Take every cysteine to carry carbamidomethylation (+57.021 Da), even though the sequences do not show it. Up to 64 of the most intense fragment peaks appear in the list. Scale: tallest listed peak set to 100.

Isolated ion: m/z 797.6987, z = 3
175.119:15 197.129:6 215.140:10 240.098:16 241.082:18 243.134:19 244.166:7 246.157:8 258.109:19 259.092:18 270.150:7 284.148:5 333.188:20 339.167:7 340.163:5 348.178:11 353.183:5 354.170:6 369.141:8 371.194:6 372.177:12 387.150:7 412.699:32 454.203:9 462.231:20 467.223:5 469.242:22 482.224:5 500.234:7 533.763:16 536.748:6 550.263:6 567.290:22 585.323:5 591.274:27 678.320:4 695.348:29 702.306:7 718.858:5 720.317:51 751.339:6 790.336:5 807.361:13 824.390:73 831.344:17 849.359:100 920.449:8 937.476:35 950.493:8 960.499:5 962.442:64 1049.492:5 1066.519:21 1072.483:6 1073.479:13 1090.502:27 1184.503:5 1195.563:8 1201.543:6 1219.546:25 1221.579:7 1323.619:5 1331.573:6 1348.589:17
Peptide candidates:
#1 [Acetyl]-M[Oxidation]QQNIQELEEQLEEEESAR (90%)
Mods: acetylation on the N-terminus and oxidation on M1 | Calculated monoisotopic mass: 2390.0544 Da | Precursor mass error: +8.3 ppm | Cleavages seen: 11 of 18 | Protein match: Myosin-9 (MYH9, P35579) | Residues: 941-959 | Measured neutral mass: 2390.074 Da
Peak annotations: 175.119 [y1], 215.140 [EL-28 internal], 240.098 [QE-18 internal], 241.082 [EE-18 internal], 243.134 [EL internal], 246.157 [y2], 258.109 [QE internal], 259.092 [EE internal], 333.188 [y3], 353.183 [IQE-18 internal], 369.141 [EEQ-18 internal], 371.194 [IQE internal], 372.177 [ELE internal], 387.150 [EEQ internal], 462.231 [y4], 500.234 [QELE internal], 536.748 [y9-18^2], 591.274 [y5], 702.306 [y6-18], 720.317 [y6], 831.344 [y7-18], 849.359 [y7], 962.442 [y8], 1072.483 [y9-18], 1073.479 [y9-17], 1090.502 [y9], 1201.543 [y10-18], 1219.546 [y10], 1331.573 [y11-17], 1348.589 [y11]

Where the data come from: The sample analysed here came from Homo sapiens. The sample: material: lung tissue; clinical group: lung adenocarcinoma tumor; method: nanoLC-MS/MS, Q Exactive Plus, data-dependent, label-free. Cleaved with trypsin. Method used for fragmentation: HCD.